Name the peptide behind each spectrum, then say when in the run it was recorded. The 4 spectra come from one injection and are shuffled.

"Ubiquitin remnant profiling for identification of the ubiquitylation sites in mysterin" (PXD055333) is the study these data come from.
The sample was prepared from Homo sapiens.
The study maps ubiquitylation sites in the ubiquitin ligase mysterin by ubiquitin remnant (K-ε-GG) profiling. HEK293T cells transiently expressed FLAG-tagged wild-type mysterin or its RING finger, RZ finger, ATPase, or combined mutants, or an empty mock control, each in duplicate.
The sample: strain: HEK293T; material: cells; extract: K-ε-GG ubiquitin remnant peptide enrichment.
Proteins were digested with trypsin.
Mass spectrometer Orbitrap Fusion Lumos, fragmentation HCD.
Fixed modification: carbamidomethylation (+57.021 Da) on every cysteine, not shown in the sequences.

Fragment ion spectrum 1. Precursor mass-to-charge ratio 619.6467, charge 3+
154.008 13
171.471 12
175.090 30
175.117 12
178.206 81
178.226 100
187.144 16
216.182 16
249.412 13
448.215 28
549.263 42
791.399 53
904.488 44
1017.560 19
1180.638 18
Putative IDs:
  AMTLMEYLIK(+114.04)TGSER: 0.99
Peak labels:
154.008 13 "unknown"
171.471 12 "unknown"
175.090 30 "a2"
175.117 12 "y1"
178.206 81 "unknown"
178.226 100 "unknown"
187.144 16 "unknown"
216.182 16 "unknown"
249.412 13 "unknown"
448.215 28 "y4"
549.263 42 "y5"
791.399 53 "y6"
904.488 44 "y7"
1017.560 19 "y8"
1180.638 18 "y9"
Retention time: 84.8 min

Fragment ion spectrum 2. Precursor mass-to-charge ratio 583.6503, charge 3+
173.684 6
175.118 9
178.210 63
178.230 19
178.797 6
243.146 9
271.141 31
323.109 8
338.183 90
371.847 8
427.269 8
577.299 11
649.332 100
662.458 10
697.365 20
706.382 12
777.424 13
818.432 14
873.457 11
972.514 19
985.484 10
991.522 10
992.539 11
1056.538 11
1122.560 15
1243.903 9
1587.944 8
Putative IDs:
  IK(+114.04)ATVMDVKPVDYR: 0.99
Peak labels:
173.684 6 "unknown"
175.118 9 "y1"
178.210 63 "unknown"
178.230 19 "unknown"
178.797 6 "unknown"
243.146 9 "unknown"
271.141 31 "unknown"
323.109 8 "unknown"
338.183 90 "y2"
371.847 8 "unknown"
427.269 8 "b3"
577.299 11 "unknown"
649.332 100 "y5"
662.458 10 "unknown"
697.365 20 "y12^2"
706.382 12 "b12^2"
777.424 13 "y6"
818.432 14 "y13^2"
873.457 11 "b7"
972.514 19 "b8"
985.484 10 "unknown"
991.522 10 "y8"
992.539 11 "unknown"
1056.538 11 "unknown"
1122.560 15 "y9"
1243.903 9 "unknown"
1587.944 8 "unknown"
Retention time: 55.4 min

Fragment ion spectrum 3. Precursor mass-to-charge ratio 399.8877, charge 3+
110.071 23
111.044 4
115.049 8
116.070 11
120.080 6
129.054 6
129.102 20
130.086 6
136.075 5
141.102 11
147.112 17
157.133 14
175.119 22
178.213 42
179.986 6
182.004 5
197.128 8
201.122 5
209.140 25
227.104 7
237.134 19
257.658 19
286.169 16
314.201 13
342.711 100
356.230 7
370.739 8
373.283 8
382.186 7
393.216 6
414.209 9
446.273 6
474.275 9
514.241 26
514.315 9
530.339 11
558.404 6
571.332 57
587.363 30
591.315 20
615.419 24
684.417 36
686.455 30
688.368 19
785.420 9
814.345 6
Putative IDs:
  HVYNLPK(+114.04)GR: 0.99
Peak labels:
110.071 23 "imm H"
111.044 4 "unknown"
115.049 8 "unknown"
116.070 11 "unknown"
120.080 6 "unknown"
129.054 6 "unknown"
129.102 20 "unknown"
130.086 6 "unknown"
136.075 5 "imm Y"
141.102 11 "unknown"
147.112 17 "unknown"
157.133 14 "unknown"
175.119 22 "y1"
178.213 42 "unknown"
179.986 6 "unknown"
182.004 5 "unknown"
197.128 8 "unknown"
201.122 5 "unknown"
209.140 25 "a2"
227.104 7 "unknown"
237.134 19 "b2"
257.658 19 "unknown"
286.169 16 "y4^2"
314.201 13 "unknown"
342.711 100 "y5^2"
356.230 7 "unknown"
370.739 8 "unknown"
373.283 8 "unknown"
382.186 7 "b3-H2O"
393.216 6 "unknown"
414.209 9 "unknown"
446.273 6 "unknown"
474.275 9 "y3"
514.241 26 "b4"
514.315 9 "unknown"
530.339 11 "unknown"
558.404 6 "unknown"
571.332 57 "y4"
587.363 30 "unknown"
591.315 20 "unknown"
615.419 24 "unknown"
684.417 36 "y5"
686.455 30 "unknown"
688.368 19 "unknown"
785.420 9 "unknown"
814.345 6 "unknown"
Retention time: 37.8 min

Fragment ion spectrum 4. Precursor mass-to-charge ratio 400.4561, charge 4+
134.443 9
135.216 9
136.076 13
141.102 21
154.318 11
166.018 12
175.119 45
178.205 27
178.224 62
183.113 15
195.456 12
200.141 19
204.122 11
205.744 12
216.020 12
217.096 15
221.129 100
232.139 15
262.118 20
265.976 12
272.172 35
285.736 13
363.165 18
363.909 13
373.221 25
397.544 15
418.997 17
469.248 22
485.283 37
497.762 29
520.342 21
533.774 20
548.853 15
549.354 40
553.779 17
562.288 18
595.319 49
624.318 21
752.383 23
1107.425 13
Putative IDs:
  TFNLEK(+114.04)QNHTPR: 0.99
Peak labels:
134.443 9 "unknown"
135.216 9 "unknown"
136.076 13 "unknown"
141.102 21 "unknown"
154.318 11 "unknown"
166.018 12 "unknown"
175.119 45 "y1"
178.205 27 "unknown"
178.224 62 "unknown"
183.113 15 "unknown"
195.456 12 "unknown"
200.141 19 "unknown"
204.122 11 "unknown"
205.744 12 "unknown"
216.020 12 "unknown"
217.096 15 "unknown"
221.129 100 "a2"
232.139 15 "unknown"
262.118 20 "unknown"
265.976 12 "unknown"
272.172 35 "y2"
285.736 13 "unknown"
363.165 18 "b3"
363.909 13 "unknown"
373.221 25 "y3"
397.544 15 "unknown"
418.997 17 "unknown"
469.248 22 "unknown"
485.283 37 "unknown"
497.762 29 "y7^2"
520.342 21 "unknown"
533.774 20 "unknown"
548.853 15 "unknown"
549.354 40 "unknown"
553.779 17 "y8-NH3^2"
562.288 18 "y8^2"
595.319 49 "unknown"
624.318 21 "y5"
752.383 23 "y6"
1107.425 13 "unknown"
Retention time: 40.1 min